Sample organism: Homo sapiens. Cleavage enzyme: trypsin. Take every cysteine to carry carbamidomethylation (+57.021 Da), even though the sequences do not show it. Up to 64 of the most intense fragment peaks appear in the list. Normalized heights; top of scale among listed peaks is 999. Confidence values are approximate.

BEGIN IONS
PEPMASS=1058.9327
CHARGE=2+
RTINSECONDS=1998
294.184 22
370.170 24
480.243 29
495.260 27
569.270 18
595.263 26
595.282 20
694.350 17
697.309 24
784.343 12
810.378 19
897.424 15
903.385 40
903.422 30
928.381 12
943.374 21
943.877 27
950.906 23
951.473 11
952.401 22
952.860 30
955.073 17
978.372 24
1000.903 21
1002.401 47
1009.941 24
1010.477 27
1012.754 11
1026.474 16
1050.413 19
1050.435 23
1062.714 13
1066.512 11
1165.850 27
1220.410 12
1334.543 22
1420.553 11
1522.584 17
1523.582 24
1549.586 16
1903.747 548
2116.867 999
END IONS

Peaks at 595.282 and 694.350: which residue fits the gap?
Gap: 99.068 | Match: valine (V) | Residue mass: 99.068

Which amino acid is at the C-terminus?
K, that is, lysine.

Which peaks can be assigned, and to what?
294.18,y2 +FK
480.24,y4 +AD
595.28,y5 +D
694.35,y6 +V
1420.55,y12
1549.59,y13 +E
1903.75,y16 +PQE
697.31,b6
784.34,b7 +S
897.42,b8 +L
1026.47,b9 +E
1522.58,b13
903.39,y16-H3PO4++
943.37,y16-H2O++
943.88,y16-NH3++
1009.94,precursor-H3PO4++
1050.41,precursor-NH3++
2116.87,precursor
1523.58,b13 iso1

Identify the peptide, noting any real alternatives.
1) NVPQEESLEDS[+79.9663]DVDADFK | 99%

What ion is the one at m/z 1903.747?
Identity of m/z 1903.747: y16 - the last 16 residues (PQEESLEDSDVDADFK), charge 1+.

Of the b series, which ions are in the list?
b6, b7, b8, b9 and b13.

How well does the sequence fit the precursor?
The theoretical m/z is 1058.9334, which gives an error of -0.6 ppm.

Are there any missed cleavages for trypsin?
No missed sites.